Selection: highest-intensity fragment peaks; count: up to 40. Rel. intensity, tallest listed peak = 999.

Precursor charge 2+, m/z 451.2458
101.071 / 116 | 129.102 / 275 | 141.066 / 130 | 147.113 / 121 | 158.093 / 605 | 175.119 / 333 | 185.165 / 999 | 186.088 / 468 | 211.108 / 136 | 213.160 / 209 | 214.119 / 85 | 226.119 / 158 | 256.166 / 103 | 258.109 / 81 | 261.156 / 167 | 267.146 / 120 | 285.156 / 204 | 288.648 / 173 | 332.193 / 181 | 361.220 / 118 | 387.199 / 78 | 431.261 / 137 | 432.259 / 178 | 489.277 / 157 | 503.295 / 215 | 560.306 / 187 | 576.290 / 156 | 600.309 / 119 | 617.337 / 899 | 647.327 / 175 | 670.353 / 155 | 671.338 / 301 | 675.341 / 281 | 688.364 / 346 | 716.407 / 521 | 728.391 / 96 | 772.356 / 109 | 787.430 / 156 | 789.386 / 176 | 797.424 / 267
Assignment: NAVNAAVSR (near certain)
Modified residues: none; Precursor mass error: -0.8 ppm; Cleavages seen: 6 of 8; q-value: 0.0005; Species: Mycobacterium tuberculosis; Residues the ladder does not order: N1-A2, V7-S8
Fragment matches: y6 617.337, a2 158.093, y7 716.407, b2 186.088, y1 175.119, y5 503.295, b3 285.156, y4 432.259, b3-H2O 267.146, y6-NH3 600.309, y3 361.220, VN internal 214.119

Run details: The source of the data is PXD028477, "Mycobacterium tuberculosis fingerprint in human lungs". The study covers Homo sapiens and Mycobacterium tuberculosis H37Rv. EBC lyophilised; 35 µg protein in 5% SDS, TCEP/chloroacetamide, S-Trap trypsin digestion; nanoLC C18 50 cm, 60 min gradient, Q Exactive HF-X DDA top12 HCD; Mascot search against human and M. tuberculosis H37Rv. Sample details: material: exhaled breath condensate; extract: total protein, trypsin digest. The proteins were cleaved with trypsin. The data come from Q Exactive HF-X.